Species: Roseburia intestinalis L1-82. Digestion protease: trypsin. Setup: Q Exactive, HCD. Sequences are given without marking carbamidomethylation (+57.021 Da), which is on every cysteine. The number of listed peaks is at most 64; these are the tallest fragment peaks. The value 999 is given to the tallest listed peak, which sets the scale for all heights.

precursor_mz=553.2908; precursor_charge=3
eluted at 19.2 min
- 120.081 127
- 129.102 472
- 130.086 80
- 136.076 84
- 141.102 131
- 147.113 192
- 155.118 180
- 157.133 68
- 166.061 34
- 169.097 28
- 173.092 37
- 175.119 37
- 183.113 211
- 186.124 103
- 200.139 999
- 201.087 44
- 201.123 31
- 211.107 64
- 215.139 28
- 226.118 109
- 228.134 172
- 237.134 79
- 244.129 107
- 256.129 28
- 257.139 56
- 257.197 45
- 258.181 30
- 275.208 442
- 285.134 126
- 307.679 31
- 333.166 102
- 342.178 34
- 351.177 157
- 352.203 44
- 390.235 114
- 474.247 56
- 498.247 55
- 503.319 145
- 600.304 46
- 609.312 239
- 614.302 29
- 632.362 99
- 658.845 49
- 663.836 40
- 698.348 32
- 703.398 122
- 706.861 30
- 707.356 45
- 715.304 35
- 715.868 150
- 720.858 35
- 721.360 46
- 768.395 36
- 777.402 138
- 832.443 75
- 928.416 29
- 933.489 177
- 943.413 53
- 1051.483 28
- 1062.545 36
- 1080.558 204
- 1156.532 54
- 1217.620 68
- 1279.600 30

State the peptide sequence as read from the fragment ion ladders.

The precursor at m/z 553.2908, charge 3+, has a neutral mass of 1656.851 Da.

Reading the y ions from the C-terminus, with water plus a proton (19.018) as the start:
y1 147.113: +128.095 = K
y2 275.208: +128.095 = K
y3 390.235: +115.027 = D
y4 503.319: +113.084 = L/I
y5 632.362: +129.043 = E
y6 703.398: +71.036 = A
y7 832.443: +129.045 = E
y8 933.489: +101.046 = T
y9 1080.558: +147.069 = F
y10 1217.620: +137.062 = H
Delta (MH+ - last y): 440.24 = a stretch of undetermined residues

Reading the b ions from the N-terminus, with a proton (1.007) as the start:
b2 228.134: +227.127 = maybe A + R, or L/I + N, or Q + V; order not shown
b3 342.178: +114.044 = N

Between the cleavages of b 342.178 and y 1217.620, by the precursor mass: 99.07 = V

Partial sequence: [227.127]NVHFTEAELDKK. L is written for L/I.

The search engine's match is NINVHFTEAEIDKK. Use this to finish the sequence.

The gap of 227.127 is NI, calculated 227.127.
Calculated mass 1656.847 Da; observed 1656.851 Da.

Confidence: almost certain
Fragment annotation: 147.113: y1, 275.208: y2, 390.235: y3, 503.319: y4, 632.362: y5, 703.398: y6, 352.203: y6^2+, 832.443: y7, 933.489: y8, 1080.558: y9, 1217.620: y10, 609.312: y10^2+, 658.845: y11^2+, 715.868: y12^2+, 228.134: b2, 342.178: b3, 129.102: y1-H2O, 130.086: y1-NH3, 257.197: y2-H2O, 258.181: y2-NH3, 307.679: y5-H2O^2+, 1062.545: y9-H2O, 600.304: y10-H2O^2+, 706.861: y12-H2O^2+, 211.107: b2-NH3, 707.356: b6-H2O, 200.139: a2, 173.092: internal-EA-CO, 201.087: internal-EA, 237.134: internal-VH, 244.129: internal-DK, 257.139: internal-HF-CO, 285.134: internal-HF, 351.177: internal-NVH, 498.247: internal-NVHF, 120.081: imm. F